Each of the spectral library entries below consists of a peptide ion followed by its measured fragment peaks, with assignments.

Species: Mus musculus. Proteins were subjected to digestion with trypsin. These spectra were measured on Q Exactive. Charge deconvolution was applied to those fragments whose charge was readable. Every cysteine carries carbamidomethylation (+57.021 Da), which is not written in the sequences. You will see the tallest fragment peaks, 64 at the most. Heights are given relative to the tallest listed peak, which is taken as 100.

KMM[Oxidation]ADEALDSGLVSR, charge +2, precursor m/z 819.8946
1469.555   6.2%
1446.697   29.2% y14-64
1315.646   38.4% y13-64
1256.531   3.5%
1232.626   48.0% y12
1161.566   37.4% y11
1057.399   3.5%
1046.546   47.6% y10
917.507   43.4% y9
846.475   24.8% y8
784.265   5.6%
733.382   33.3% y7
618.358   100.0% y6
593.242   3.5% b5
531.322   3.7% y5
465.150   3.5% int MM[Oxidation]AD
450.221   3.5%
414.216   3.4% b4-64
373.174   3.2% int LDSG
350.122   4.4% int MM[Oxidation]A
343.180   3.5% b3-64
325.172   3.4%
279.083   12.3% int MM[Oxidation]
262.152   20.5% y2
260.143   3.1% b2
245.125   4.1% y2-17
225.105   3.5%
225.025   4.3%
219.078   3.8% int M[Oxidation]A
215.120   4.0%
215.086   4.5%
212.139   4.9%
205.620   2.0%
203.086   2.6%
198.058   8.1%
196.071   3.7%
195.507   2.0%
187.090   2.2%
184.145   1.9%
177.102   3.2%
175.119   15.8% y1
167.118   9.2%
158.092   2.4% y1-17
150.008   1.8%
130.044   1.5%
129.102   82.7%
Chance of being right: 0.95